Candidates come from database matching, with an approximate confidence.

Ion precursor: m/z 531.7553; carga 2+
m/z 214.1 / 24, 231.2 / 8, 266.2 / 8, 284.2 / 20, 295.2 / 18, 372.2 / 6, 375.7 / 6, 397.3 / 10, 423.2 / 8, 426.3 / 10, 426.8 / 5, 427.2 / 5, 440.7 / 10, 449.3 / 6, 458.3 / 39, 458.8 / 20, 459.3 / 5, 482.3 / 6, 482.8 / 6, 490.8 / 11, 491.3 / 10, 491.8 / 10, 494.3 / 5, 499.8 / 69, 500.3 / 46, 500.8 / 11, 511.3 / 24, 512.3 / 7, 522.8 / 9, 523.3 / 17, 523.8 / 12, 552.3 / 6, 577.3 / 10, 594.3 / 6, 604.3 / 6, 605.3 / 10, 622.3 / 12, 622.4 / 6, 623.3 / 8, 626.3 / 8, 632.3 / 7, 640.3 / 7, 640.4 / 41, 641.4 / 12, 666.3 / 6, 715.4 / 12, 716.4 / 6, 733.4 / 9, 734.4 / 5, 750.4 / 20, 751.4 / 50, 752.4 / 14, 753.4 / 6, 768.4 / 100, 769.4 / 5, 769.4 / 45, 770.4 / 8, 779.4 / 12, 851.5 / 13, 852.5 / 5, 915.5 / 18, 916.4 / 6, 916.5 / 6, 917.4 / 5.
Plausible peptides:
1. FM(+15.99)QENLHK (0.99)
Modified residues: oxidation on M2; Calculated mass: 1061.4964 Da; Error: -0.3 ppm; Matched intensity: 46%; Bonds covered: 7 of 7; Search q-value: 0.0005; Protein's organism: Saccharomyces cerevisiae; Observed mass: 1061.496 Da; Residues whose order the peaks leave open: none
Ion assignments: 284.2 is y_2, 397.3 is y_3, 511.3 is y_4, 640.4 is y_5, 768.4 is y_6, 915.5 is y_7, 458.3 is y_7++, 295.2 is b_2, 423.2 is b_3, 552.3 is b_4, 666.3 is b_5, 779.4 is b_6, 916.5 is b_7, 266.2 is y_2-H2O, 494.3 is y_4-NH3, 622.3 is y_5-H2O, 750.4 is y_6-H2O, 751.4 is y_6-NH3 or a_6, 522.8 is parent-H2O++, 512.3 is y_4 iso1, 641.4 is y_5 iso1, 769.4 is y_6 iso1

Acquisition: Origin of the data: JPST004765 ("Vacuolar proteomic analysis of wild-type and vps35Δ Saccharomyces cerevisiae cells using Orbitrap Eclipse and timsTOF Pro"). Species sampled: Saccharomyces cerevisiae. Sample conditions: strain: BY4741; material: isolated vacuoles; genotype: wild type; time: stationary phase. Protease: trypsin. Fragment masses are of low resolution, good to about 0.5 m/z.